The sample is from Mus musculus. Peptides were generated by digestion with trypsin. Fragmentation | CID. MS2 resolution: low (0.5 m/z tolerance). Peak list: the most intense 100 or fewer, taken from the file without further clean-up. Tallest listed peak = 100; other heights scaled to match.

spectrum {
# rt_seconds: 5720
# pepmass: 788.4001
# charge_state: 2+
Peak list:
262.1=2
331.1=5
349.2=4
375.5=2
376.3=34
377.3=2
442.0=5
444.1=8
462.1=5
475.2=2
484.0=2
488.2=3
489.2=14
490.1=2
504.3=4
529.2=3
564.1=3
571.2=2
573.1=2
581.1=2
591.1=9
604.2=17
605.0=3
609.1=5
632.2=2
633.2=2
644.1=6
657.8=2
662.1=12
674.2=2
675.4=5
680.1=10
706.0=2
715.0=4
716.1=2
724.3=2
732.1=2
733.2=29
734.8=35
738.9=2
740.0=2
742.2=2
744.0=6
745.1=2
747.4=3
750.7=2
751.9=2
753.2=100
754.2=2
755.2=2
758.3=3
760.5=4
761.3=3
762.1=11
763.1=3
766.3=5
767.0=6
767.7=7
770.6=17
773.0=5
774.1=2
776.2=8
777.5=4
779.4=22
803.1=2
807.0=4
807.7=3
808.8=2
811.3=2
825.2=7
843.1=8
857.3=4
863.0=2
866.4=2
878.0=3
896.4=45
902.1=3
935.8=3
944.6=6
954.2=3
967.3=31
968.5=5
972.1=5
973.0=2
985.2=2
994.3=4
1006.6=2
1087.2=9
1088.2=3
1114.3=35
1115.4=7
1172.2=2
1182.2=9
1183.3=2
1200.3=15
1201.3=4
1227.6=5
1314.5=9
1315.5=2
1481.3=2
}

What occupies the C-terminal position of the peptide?
Lysine (K)

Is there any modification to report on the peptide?
Yes. What should be reported: carbamidomethylation on C2 and a TMT 6/10/11-plex tag on K11.

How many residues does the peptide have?
The peptide is 11 residues long.

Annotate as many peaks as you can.
  376.3 y1
  377.3 y1 iso1
  444.1 b4-H2O
  462.1 b4
  489.2 y2
  490.1 y2 iso1
  581.1 a5
  591.1 b5-H2O
  604.2 y3
  605.0 y3 iso1
  609.1 b5
  657.8 y9^2
  662.1 b6-H2O
  680.1 b6
  733.2 y4
  779.4 precursor-H2O^2
  825.2 b7-H2O
  843.1 b7
  896.4 y5
  954.2 b8-H2O
  967.3 y6
  968.5 y6 iso1
  972.1 b8
  973.0 b8 iso1
  1087.2 b9
  1088.2 b9 iso1
  1114.3 y7
  1115.4 y7 iso1
  1182.2 b10-H2O
  1183.3 b10-H2O iso1
  1200.3 b10
  1201.3 b10 iso1
  1227.6 y8
  1314.5 y9
  1315.5 y9 iso1

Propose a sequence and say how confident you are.
TC[+57.0215]SIFAYEDIK[+229.1629] (very high)

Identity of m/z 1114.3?
At m/z 1114.3 the ion is y7, which denotes the last 7 residues (FAYEDIK), charge 1+.

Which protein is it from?
WD repeat and FYVE domain-containing protein 3 (Wdfy3, Q6VNB8), residues 2587 to 2597.

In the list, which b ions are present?
b4, b5, b6, b7, b8, b9 and b10.